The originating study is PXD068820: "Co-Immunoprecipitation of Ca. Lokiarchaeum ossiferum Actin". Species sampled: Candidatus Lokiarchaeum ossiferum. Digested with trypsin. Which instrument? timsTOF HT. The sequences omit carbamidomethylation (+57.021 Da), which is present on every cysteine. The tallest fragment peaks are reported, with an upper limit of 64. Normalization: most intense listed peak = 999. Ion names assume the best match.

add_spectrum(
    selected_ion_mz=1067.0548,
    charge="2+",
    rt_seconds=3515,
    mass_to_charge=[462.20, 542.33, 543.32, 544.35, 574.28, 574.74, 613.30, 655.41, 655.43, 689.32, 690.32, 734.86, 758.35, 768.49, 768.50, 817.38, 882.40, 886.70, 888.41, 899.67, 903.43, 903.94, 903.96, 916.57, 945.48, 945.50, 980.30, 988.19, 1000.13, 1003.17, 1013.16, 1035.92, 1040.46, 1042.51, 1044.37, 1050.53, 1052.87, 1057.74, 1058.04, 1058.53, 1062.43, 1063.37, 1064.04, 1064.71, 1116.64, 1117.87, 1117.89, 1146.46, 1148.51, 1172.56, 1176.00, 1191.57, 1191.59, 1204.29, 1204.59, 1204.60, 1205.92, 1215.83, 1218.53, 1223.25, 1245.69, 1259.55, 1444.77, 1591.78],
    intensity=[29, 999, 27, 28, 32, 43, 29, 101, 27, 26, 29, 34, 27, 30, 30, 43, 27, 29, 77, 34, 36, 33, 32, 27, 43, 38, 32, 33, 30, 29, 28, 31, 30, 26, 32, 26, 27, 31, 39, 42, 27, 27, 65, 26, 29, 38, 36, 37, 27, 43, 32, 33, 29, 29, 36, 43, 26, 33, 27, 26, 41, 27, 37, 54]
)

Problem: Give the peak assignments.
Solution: 542.33 [y5], 655.41 [y6], 768.50 [y7], 1116.64 [y10], 1245.69 [y11], 1444.77 [y13], 574.28 [b5], 689.32 [b6], 817.38 [b7], 888.41 [b8], 1218.53 [b11], 1591.78 [b14], 1058.04 [parent-H2O++], 1058.53 [parent-NH3++]

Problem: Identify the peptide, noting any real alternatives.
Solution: MISEIDQAENSFLIPNIAK, probability 99%

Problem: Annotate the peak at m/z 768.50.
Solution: m/z 768.50 is y7: the last 7 residues (LIPNIAK), charge 1+.

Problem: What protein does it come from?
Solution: Uncharacterized protein (NEF87_003947, A0ABY6HZA1), residues 266 to 284.

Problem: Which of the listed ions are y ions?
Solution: y5, y6, y7, y10, y11 and y13.

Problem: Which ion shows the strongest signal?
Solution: The annotation at m/z 542.33 is y5, which stands for the last 5 residues (PNIAK), charge 1+.